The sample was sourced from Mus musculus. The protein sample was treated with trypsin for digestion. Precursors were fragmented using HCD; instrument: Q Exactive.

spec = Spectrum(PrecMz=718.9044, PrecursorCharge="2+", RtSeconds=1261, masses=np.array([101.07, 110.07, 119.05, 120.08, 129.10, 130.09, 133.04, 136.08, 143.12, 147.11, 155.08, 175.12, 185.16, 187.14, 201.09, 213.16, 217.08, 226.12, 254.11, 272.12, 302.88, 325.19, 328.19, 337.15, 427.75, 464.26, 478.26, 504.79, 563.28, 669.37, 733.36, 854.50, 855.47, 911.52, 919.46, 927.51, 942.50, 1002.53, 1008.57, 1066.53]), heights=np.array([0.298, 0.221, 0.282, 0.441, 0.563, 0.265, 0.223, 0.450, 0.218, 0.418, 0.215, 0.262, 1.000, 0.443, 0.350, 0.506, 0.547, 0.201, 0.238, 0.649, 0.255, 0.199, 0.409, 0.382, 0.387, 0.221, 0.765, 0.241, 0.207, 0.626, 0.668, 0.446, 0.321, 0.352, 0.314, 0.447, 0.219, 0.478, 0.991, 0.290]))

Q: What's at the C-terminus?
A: Lysine, K.

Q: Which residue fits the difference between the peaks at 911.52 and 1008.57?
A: The interval measures 97.05 and matches proline (P), residue mass 97.05.

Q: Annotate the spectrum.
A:
y1: 147.11
y8: 854.50
y8(2+): 427.75
y9: 911.52
y10: 1008.57
y10(2+): 504.79
y13(2+): 669.37
b2: 213.16
b3: 328.19
y1-H2O: 129.10
y1-NH3: 130.09
a2: 185.16
int(PGPPVN(deam)): 563.28

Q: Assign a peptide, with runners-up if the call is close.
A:
1. VLDTPGPPVN(deam)VTVK (0.90)

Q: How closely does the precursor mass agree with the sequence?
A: Theoretical m/z 718.9034; mass error +1.4 ppm.